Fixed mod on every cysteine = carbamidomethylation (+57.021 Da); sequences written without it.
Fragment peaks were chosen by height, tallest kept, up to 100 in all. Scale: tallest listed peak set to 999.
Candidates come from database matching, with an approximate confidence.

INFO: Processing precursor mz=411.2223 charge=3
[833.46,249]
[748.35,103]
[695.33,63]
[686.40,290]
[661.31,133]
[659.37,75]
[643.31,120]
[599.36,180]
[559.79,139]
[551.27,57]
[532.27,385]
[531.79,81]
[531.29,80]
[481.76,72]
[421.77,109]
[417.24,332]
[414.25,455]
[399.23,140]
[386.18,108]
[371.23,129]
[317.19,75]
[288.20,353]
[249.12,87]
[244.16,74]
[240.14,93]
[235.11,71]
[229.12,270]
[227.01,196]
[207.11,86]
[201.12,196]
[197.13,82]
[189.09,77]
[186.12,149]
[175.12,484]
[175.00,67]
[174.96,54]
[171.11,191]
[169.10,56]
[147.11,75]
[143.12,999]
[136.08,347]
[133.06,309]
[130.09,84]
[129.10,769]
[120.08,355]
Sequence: IKELSEDEIR (confidence 0.99)
Modifications: none; Theoretical neutral mass: 1230.6456 Da; Backbone bonds with an ion: 7 of 9; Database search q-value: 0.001; Neutral mass: 1230.645 Da; Order not shown by the fragments: K2-E3, D7-E8
Ions assigned:
175.12,y1
288.20,y2
371.23,b3
532.27,y4
551.27,y9-NH3++
559.79,y9++
643.31,y5-H2O
661.31,y5
748.35,y6

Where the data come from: Taxonomy: Homo sapiens. Enzyme used for proteolysis: trypsin. MS instrument: Orbitrap Exploris 480 | fragmentation: HCD.